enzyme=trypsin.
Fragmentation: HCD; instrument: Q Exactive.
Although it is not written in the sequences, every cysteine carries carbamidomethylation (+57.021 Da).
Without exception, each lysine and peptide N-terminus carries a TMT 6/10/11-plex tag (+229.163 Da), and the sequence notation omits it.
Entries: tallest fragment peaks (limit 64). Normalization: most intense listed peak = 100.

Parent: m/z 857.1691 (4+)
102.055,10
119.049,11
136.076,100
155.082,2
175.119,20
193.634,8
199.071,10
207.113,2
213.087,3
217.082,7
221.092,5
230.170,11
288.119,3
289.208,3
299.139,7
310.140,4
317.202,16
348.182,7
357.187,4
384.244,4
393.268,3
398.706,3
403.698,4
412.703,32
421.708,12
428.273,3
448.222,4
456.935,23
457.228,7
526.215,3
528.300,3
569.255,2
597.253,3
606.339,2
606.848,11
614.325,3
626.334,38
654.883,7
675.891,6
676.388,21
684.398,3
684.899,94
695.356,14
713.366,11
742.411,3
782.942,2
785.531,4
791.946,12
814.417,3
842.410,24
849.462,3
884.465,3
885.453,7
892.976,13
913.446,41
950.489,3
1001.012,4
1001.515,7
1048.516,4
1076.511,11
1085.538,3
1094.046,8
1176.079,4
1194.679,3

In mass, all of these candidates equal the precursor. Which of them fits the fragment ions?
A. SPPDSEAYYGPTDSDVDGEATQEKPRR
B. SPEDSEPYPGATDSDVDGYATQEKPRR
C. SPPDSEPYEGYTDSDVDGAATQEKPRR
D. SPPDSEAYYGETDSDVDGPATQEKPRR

Candidate D, SPPDSEAYYGETDSDVDGPATQEKPRR. Counting the matched b and y ions gives 11 for A, 6 for B, 8 for C and 20 for D.

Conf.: 0.99
Fragment assignments:
E immonium 102.055
Y immonium 136.076
int. GP 155.082
y(1) 175.119
int. SE-H2O 199.071
int. PD 213.087
int. SE 217.082
int. YG 221.092
tag ion 230.170
int. SEA 288.119
a(1) 289.208
int. PPD 310.140
b(1) 317.202
y(4)^2 393.268
y(3) 428.273
y(10)^3 456.935
int. PPDSE 526.215
y(12)^3 528.300
int. PPDSEA 597.253
b(4) 626.334
y(10)-H2O^2 675.891
y(10)-NH3^2 676.388
y(10)^2 684.899
b(5)-H2O 695.356
b(5) 713.366
y(11)^2 742.411
y(12)-H2O^2 782.942
y(4) 785.531
y(12)^2 791.946
a(6) 814.417
b(6) 842.410
y(13)^2 849.462
y(14)-NH3^2 884.465
a(7) 885.453
y(14)^2 892.976
b(7) 913.446
y(15)^2 950.489
y(16)^2 1001.012
y(16)^2 M+1 1001.515
a(8) 1048.516
b(8) 1076.511
y(18)-NH3^2 1085.538
y(18)^2 1094.046